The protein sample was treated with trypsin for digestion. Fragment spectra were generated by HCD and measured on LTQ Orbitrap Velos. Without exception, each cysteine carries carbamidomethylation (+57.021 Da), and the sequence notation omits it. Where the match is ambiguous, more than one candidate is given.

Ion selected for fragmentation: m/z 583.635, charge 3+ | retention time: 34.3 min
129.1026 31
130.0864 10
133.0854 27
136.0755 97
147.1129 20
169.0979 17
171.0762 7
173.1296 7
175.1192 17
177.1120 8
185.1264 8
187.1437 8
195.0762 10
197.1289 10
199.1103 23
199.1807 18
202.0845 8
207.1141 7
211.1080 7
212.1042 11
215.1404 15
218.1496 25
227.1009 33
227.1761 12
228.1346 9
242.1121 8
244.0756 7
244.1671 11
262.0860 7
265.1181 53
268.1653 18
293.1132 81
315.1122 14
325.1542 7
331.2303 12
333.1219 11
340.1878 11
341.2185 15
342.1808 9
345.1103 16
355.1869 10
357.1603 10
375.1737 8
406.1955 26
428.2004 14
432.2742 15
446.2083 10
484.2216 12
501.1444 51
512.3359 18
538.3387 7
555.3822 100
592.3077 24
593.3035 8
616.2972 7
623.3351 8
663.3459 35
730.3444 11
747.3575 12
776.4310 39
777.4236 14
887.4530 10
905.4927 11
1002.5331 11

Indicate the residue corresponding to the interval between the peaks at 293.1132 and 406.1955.
With a residue mass of 113.0841, leucine or isoleucine (L/I) matches the gap of 113.0823.

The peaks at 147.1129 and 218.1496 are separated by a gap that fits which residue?
A residue mass of 71.0371, that of alanine (A), matches the observed gap of 71.0367.

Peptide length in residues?
The peptide is 15 residues long.

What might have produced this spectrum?
YEILNNPELACTLAK, probability 0.99

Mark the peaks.
129.10 y1-H2O; 130.09 y1-NH3; 136.08 imm. Y; 147.11 y1; 185.13 LA internal; 187.14 TL-CO internal; 197.13 TL-H2O internal; 199.18 IL-CO internal; 212.10 NP internal; 215.14 TL internal; 218.15 y2; 227.10 PE internal; 227.18 IL internal; 228.13 LN internal; 244.08 CT-H2O internal; 262.09 CT internal; 265.12 a2; 293.11 b2; 315.11 ACT-H2O internal; 331.23 y3; 333.12 ACT internal; 340.19 PEL internal; 341.22 ILN internal; 406.20 b3; 432.27 y4; 446.21 LACT internal; 592.31 y5; 616.30 b5-NH3; 663.35 y6; 730.34 b6-NH3; 747.36 b6; 776.43 y7; 887.45 y8-H2O; 905.49 y8; 1002.53 y9